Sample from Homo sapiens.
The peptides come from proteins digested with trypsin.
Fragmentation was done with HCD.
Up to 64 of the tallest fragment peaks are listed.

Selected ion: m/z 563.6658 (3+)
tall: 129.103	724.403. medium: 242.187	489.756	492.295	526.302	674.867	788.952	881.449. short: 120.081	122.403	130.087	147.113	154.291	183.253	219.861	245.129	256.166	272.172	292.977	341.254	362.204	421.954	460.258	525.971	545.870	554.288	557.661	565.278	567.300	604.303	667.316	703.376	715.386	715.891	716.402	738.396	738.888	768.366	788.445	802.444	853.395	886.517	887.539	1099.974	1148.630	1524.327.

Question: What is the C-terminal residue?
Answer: It is lysine (K).

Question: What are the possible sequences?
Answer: IKVSLSMKVVNQGTGK
Match confidence: 0.99

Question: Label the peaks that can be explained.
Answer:
* 129.103 = y1-H2O
* 130.087 = y1-NH3
* 147.113 = y1
* 242.187 = b2
* 341.254 = b3
* 362.204 = y4
* 460.258 = internal LSMK
* 525.971 = y15+++
* 557.661 = precursor-H2O+++
* 604.303 = y6
* 674.867 = y13++
* 703.376 = y7
* 715.891 = y14-NH3++
* 724.403 = y14++
* 788.445 = y15++
* 802.444 = y8
* 887.539 = b8